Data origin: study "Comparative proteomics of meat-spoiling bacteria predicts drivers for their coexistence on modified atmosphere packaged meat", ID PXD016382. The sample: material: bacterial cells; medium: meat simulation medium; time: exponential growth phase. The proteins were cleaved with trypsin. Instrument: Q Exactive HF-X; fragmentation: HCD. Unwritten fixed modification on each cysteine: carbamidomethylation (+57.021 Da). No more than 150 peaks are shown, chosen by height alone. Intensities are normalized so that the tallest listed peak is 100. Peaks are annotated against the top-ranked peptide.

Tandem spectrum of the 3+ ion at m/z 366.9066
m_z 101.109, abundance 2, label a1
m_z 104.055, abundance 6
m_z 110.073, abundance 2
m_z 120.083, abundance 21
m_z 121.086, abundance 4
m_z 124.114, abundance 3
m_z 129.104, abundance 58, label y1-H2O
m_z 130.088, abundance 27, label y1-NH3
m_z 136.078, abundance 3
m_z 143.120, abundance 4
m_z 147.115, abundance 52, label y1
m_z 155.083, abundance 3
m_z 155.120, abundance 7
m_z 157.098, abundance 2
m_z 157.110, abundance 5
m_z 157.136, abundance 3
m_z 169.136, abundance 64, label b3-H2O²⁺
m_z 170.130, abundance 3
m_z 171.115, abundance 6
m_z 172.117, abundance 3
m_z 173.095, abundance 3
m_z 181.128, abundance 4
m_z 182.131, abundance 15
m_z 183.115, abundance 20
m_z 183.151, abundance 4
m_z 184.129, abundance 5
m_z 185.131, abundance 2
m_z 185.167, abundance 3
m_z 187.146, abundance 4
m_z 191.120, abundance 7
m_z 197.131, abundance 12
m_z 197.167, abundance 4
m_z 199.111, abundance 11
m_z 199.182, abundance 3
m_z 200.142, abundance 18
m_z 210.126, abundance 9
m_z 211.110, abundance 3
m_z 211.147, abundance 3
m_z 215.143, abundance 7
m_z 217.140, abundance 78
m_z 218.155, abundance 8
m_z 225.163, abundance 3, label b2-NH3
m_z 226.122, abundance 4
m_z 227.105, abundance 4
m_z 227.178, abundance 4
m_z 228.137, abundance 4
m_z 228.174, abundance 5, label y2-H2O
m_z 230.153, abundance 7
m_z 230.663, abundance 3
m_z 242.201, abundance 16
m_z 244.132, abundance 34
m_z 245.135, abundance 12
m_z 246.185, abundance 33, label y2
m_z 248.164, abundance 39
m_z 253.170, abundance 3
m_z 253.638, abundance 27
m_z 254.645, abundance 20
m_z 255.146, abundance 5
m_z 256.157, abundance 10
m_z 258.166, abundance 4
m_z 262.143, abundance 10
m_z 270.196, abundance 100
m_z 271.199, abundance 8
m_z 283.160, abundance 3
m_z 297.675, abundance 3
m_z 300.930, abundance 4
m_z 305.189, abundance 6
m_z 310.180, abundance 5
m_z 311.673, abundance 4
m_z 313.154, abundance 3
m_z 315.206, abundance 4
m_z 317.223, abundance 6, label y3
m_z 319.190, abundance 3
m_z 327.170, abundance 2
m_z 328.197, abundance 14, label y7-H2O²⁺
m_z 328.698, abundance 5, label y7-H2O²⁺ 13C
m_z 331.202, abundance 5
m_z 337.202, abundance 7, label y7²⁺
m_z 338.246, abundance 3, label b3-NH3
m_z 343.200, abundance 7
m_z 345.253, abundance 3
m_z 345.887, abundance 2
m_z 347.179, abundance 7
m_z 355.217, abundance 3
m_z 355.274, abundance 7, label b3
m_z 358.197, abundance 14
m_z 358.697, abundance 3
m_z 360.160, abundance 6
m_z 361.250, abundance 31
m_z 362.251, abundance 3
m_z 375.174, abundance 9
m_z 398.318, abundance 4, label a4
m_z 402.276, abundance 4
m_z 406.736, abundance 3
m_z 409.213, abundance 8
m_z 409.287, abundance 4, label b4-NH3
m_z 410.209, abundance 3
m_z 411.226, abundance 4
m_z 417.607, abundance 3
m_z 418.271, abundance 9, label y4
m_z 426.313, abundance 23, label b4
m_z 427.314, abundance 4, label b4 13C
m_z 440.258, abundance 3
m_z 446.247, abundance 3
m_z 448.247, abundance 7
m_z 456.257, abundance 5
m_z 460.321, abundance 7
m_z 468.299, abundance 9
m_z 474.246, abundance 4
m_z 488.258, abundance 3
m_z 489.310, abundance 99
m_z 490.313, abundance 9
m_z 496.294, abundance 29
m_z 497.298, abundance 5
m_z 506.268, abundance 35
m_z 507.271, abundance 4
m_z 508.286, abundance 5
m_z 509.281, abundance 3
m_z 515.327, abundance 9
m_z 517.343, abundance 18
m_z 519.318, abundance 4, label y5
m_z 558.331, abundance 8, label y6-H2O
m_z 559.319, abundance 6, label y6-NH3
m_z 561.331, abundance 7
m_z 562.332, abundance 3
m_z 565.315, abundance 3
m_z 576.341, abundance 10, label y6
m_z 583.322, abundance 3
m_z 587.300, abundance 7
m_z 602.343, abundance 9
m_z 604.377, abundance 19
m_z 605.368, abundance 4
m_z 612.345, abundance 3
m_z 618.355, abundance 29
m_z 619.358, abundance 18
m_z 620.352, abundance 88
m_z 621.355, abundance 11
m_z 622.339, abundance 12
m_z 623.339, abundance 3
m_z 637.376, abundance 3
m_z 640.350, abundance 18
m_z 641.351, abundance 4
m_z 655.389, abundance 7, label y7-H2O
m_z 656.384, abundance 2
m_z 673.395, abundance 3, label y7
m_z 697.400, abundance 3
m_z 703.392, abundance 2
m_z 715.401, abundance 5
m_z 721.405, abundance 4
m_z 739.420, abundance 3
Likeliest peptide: KLLAPGTTAVK
Posterior probability: 0.99
Calculated mass: 1097.6808 Da
Intensity explained: 22%
Bond coverage: 8 of 10
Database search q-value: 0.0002
Protein: Class II fructose-bisphosphate aldolase (RAK27_14945, A0AAW9KCY8)
Protein's organism: Carnobacterium maltaromaticum
Stretches of unproven order: K1-L3
Probable second peptide in the scan: RLPESGVITK, charge 3, m/z 367.23; its peaks: y2 248.16, b2 270.20, y3 361.25, y4 460.32, b4 496.29, y5 517.34, y6 604.38, b6 640.35, b7 739.42